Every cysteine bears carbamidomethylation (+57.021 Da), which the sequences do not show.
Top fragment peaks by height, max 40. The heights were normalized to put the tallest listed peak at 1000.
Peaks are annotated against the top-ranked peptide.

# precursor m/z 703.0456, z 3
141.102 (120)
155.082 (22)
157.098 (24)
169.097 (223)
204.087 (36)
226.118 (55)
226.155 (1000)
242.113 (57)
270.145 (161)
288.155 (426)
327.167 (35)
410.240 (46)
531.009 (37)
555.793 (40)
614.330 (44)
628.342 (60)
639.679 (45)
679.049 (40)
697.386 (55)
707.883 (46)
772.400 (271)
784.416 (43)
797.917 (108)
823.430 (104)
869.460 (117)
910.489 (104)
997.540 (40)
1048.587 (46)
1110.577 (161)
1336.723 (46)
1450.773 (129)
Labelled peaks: 141.102: internal AP-CO; 155.082: internal GP; 169.097: internal AP; 226.118: internal PQ; 226.155: internal PK; 242.113: b3; 270.145: y3-H2O; 288.155: y3; 327.167: internal PQT; 410.240: internal PSPK; 555.793: y11++; 614.330: b6; 628.342: internal PKPFSA; 697.386: y7; 772.400: b8; 784.416: y8; 797.917: b16++; 910.489: b18++; 997.540: b10; 1110.577: y11
Candidate peptides:
#1 SGPKPFSAPKPQTSPSPKPAT - 90%
Precursor error: +1.9 ppm
Explained intensity: 82%
Protein's organism: Mus musculus
Observed mass: 2106.115 Da

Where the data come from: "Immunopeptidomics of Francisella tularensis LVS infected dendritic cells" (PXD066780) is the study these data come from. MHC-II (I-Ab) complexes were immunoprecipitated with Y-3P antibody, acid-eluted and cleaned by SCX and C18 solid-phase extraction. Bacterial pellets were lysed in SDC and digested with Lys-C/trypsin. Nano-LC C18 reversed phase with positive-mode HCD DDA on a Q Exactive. Was there a digestion step? No, the peptides were measured without protease treatment. These spectra were measured on Q Exactive.